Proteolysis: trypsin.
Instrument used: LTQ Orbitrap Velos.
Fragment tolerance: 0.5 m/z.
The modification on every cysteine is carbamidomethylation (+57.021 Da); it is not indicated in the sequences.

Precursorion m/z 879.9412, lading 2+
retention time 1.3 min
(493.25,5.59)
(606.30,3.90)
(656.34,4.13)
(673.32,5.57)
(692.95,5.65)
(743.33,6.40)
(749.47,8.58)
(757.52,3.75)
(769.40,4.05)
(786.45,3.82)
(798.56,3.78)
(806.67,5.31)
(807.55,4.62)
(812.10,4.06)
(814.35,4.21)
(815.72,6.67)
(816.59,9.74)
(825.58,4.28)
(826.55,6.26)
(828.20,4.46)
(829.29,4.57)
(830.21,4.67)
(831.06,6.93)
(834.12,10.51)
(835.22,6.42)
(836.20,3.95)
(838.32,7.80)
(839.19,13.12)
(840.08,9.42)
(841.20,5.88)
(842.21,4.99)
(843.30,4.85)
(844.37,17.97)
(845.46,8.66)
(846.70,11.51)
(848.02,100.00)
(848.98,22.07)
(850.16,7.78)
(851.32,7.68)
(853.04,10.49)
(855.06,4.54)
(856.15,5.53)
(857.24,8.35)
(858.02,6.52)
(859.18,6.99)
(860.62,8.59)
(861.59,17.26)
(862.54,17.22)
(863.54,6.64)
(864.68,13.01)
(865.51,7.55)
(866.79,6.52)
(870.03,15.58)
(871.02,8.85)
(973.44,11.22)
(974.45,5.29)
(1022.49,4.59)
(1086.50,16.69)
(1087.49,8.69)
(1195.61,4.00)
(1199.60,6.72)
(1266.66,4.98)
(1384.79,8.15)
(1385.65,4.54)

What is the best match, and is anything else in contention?
M(+15.99)NIGQILETHLGM(+15.99)AAK (near certain, 99%)

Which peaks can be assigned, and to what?
ion	m/z
y5	493.25
y6	606.30
b6-NH3	656.34
b6	673.32
y13++	692.95
y7	743.33
y14++	749.47
b7-NH3	769.40
b7	786.45
y8	844.37
y8 M+1	845.46
y9	973.44
y9 M+1	974.45
y10	1086.50
y10 M+1	1087.49
y11	1199.60
b11	1266.66
y13	1384.79
y13 M+1	1385.65